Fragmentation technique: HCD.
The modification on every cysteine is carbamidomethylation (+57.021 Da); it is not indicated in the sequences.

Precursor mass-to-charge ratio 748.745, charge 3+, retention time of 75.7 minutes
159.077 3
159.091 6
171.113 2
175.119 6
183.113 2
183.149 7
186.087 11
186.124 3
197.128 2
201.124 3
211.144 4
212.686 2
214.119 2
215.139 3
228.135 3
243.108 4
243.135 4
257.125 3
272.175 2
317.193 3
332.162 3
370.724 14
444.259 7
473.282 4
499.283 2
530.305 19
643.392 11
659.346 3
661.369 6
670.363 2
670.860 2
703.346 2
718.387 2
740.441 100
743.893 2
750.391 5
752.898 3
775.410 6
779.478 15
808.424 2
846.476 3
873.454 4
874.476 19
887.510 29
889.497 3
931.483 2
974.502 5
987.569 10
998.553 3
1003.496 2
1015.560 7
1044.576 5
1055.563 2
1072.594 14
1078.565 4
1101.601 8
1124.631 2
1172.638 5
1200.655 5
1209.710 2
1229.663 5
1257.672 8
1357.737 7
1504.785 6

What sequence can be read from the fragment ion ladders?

The precursor at m/z 748.745 with charge 3+ has a neutral mass of 2243.213 Da.

y ladder, read from the C-terminal end, beginning with water plus a proton (19.018):
y1 175.119: +156.101 = R
y3 317.193: +142.074 = possibly A + A
y? 473.282: +156.089 = maybe R, or G + V; order not shown
y? 530.305: +57.023 = G
y? 643.392: +113.087 = L/I
y? 740.441: +97.049 = P
y? 887.510: +147.069 = F
y? 1015.560: +128.050 = Q
y? 1072.594: +57.034 = G
y? 1200.655: +128.061 = maybe Q, or A + G; order not shown
y? 1257.672: +57.017 = G
Going from the last y ion to the whole peptide (MH+): 986.55 = an unread stretch

Take a proton (1.007) as the start and read the b series from the N-terminus:
b? 661.369: +660.362 = an unread stretch
b? 718.387: +57.018 = G
b? 775.410: +57.023 = G
b? 874.476: +99.066 = V
b? 987.569: +113.093 = L/I
b? 1044.576: +57.007 = G
b? 1101.601: +57.025 = G
b? 1172.638: +71.037 = A
b? 1229.663: +57.025 = G
b? 1357.737: +128.074 = Q

These steps get as far as <660.362>GGVLGGAGQFPLG<156.089><142.074>R, leaving the gaps open. I and L are not distinguished.

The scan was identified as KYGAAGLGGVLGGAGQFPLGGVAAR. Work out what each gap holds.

660.362: KYGAAGL, 660.360 by calculation
156.089: GV, 156.090 by calculation
142.074: AA, 142.074 by calculation
Calculated mass 2243.217 Da; observed 2243.213 Da.

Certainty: 0.99
Assigned peaks: 171.113 is internal GL, 175.119 is y1, 183.149 is internal PL-CO, 186.087 is internal GQ, 211.144 is internal PL, 214.119 is internal GGV, 228.135 is internal GLG, 243.108 is internal GGAG, 257.125 is internal AGQ, 317.193 is y3, 332.162 is b3-NH3, 370.724 is y8++, 444.259 is y9++, 473.282 is y5, 530.305 is y6, 643.392 is y7, 661.369 is b7, 670.363 is b16-H2O++, 670.860 is b16-NH3++, 718.387 is b8, 740.441 is y8, 743.893 is b17-H2O++, 752.898 is b17++, 775.410 is b9, 874.476 is b10, 887.510 is y9, 987.569 is b11, 998.553 is y10-NH3, 1015.560 is y10, 1044.576 is b12, 1055.563 is y11-NH3, 1072.594 is y11, 1101.601 is b13, 1172.638 is b14, 1200.655 is y13, 1229.663 is b15, 1257.672 is y14, 1357.737 is b16, 1504.785 is b17